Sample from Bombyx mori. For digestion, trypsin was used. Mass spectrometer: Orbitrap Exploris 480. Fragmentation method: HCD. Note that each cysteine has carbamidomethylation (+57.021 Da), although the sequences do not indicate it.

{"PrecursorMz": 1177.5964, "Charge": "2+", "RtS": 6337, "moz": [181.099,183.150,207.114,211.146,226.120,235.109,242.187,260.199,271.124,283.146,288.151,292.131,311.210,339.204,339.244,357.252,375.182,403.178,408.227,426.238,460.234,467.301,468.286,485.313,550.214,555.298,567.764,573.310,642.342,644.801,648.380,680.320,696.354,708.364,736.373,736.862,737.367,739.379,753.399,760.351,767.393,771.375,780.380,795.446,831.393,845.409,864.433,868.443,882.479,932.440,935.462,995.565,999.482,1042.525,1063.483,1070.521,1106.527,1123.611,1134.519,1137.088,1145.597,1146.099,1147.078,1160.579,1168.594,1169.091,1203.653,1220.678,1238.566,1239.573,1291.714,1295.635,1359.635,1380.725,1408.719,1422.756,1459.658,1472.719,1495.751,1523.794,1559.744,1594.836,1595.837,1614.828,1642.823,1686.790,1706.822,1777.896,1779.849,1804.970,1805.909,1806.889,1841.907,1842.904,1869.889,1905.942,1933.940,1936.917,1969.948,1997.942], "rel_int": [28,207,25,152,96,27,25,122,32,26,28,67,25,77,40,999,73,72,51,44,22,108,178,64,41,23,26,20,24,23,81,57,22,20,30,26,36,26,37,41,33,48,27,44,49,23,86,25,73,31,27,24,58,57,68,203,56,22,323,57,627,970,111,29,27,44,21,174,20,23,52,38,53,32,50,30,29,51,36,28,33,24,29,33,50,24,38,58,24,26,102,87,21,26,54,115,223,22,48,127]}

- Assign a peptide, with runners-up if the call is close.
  {"MRDM[Oxidation]PIATMAPGALSFYQPLK": "98%"}

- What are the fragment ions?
  357.252 y(3), 1146.099 precursor-CH4SO++ M+1, 1145.597 precursor-CH4SO++, 1134.519 b(10), 1933.940 b(18)-CH4SO, 183.150 int PI-CO, 1070.521 b(10)-CH4SO, 468.286 y(4)-NH3, 1220.678 y(11), 211.146 int PI, 1997.942 b(18), 260.199 y(2), 467.301 y(4)-H2O, 226.120 int QP, 648.380 y(5), 339.204 int QPL, 882.479 y(7), 375.182 a(3), 403.178 b(3), 1063.483 b(9), 292.131 int YQ, 485.313 y(4), 999.482 b(18)++, 680.320 b(13)++, 1106.527 a(10), 1869.889 b(17), 1359.635 b(13), 1291.714 y(12), 1472.719 b(14), 1408.719 b(14)-CH4SO, 1642.823 b(16)-CH4SO, 831.393 b(7), 1969.948 a(18), 771.375 b(15)-H2O++, 795.446 y(6), 426.238 int PGALS, 1169.091 precursor-NH3++, 760.351 b(6), 550.214 b(4), 339.244 y(3)-H2O, 1706.822 b(16), 1295.635 b(13)-CH4SO, 753.399 y(14)-H2O++, 1495.751 b(15)-CH4SO, 737.367 b(14)++ M+1, 767.393 b(7)-CH4SO, 1559.744 b(15), 271.124 b(2)-NH3, 932.440 b(8), 1422.756 y(13), 1595.837 y(15) M+1, 288.151 b(2), 1523.794 y(14), 235.109 int SF, 780.380 b(15)++, 1168.594 precursor-H2O++, 1804.970 y(17), 567.764 b(10)++, 736.862 b(14)++, 868.443 b(8)-CH4SO, 207.114 int SF-CO, 242.187 y(2)-H2O, 1594.836 y(15), 995.565 y(8), 644.801 b(12)++, 696.354 b(6)-CH4SO, 1203.653 y(11)-NH3, 573.310 int PGALSF

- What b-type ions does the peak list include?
  b2, b3, b4, b6, b7, b8, b9, b10, b12, b13, b14, b15, b16, b17 and b18.

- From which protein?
  Vitellogenin (VG, Q27309), residues 1413 to 1433 (not unique: other genes encoding it, 1).